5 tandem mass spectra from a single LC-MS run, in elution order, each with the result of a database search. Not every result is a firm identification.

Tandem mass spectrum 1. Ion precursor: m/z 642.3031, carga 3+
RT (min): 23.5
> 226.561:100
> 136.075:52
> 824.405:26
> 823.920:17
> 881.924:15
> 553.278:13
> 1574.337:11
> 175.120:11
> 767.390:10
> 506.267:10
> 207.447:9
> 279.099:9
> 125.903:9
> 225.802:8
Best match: YDNKRAPYSNYNYTR
Estimated probability: 60%
Peak labels: imm(Y) = 136.075, y1 = 175.120, b2 = 279.099, y4 = 553.278, y13++ = 823.920

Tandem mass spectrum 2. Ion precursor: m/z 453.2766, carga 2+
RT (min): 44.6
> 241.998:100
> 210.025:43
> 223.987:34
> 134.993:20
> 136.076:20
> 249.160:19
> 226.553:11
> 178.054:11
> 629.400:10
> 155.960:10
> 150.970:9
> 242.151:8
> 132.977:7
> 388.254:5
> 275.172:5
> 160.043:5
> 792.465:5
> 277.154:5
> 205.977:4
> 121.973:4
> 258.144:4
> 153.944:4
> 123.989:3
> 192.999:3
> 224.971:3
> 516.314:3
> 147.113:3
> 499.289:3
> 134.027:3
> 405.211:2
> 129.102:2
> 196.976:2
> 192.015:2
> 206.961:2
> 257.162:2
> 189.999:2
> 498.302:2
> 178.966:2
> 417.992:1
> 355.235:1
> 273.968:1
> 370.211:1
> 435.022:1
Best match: LYIQIQK
Estimated probability: 99%
Precursor error: +0.5 ppm
Explained intensity: 24%
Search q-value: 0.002
Peak labels: y1-H2O = 129.102, imm(Y) = 136.076, y1 = 147.113, a2 = 249.160, y2-H2O = 257.162, y2-NH3 = 258.144, y2 = 275.172, b2 = 277.154, int. IQI = 355.235, int. QIQ = 370.211, y3 = 388.254, int. YIQ = 405.211, y4-H2O = 498.302, y4-NH3 = 499.289, y4 = 516.314, y5 = 629.400, y6 = 792.465

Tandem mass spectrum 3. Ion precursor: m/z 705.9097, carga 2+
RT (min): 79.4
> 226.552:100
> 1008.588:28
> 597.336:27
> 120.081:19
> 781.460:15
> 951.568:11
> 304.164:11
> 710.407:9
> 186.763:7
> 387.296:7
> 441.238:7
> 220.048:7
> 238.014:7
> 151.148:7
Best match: VGFVGGIAIPPVER
Estimated probability: 90%
Precursor error: +1.2 ppm
Explained intensity: 45%
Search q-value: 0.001
Peak labels: imm(F) = 120.081, b3 = 304.164, y5 = 597.336, y6 = 710.407, y7 = 781.460, y9 = 951.568, b11 = 1008.588

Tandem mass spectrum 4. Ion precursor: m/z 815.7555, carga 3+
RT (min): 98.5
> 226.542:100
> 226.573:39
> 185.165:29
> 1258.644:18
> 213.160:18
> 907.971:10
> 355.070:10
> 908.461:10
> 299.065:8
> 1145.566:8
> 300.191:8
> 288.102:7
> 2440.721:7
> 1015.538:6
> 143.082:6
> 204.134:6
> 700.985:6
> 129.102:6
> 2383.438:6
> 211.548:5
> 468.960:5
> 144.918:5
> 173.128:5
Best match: IVSMSLGGSGAQVLMDAVKYAYGK
Estimated probability: 90%
Precursor error: +0.1 ppm
Explained intensity: 31%
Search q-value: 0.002
Peak labels: y1-H2O = 129.102, a2 = 185.165, y2 = 204.134, b2 = 213.160, b3 = 300.191, y18++ = 907.971, y10 = 1145.566, y11 = 1258.644

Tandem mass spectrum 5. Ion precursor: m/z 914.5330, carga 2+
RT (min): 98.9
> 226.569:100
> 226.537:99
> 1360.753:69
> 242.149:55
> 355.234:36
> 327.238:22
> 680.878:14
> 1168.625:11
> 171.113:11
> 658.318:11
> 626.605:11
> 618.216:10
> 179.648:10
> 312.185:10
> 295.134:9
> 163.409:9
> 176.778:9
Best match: IGALLPLTGGVSAFGDLVK
Estimated probability: 60%
Peak labels: b2 = 171.113, b3 = 242.149, a4 = 327.238, b4 = 355.234, y14++ = 680.878, y14 = 1360.753

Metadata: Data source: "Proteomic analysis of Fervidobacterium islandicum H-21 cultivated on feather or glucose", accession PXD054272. Derived from Fervidobacterium islandicum. The study asks which enzymes the thermophilic anaerobe Fervidobacterium islandicum H-21 uses to degrade feather keratin. Cells were grown with chicken feather or glucose as sole carbon source, and the cellular proteome and exoproteome were compared by label-free shotgun proteomics. Sample conditions: strain: H-21; genome: CP126499. The sample was digested using trypsin. Spectra from Orbitrap Exploris 480.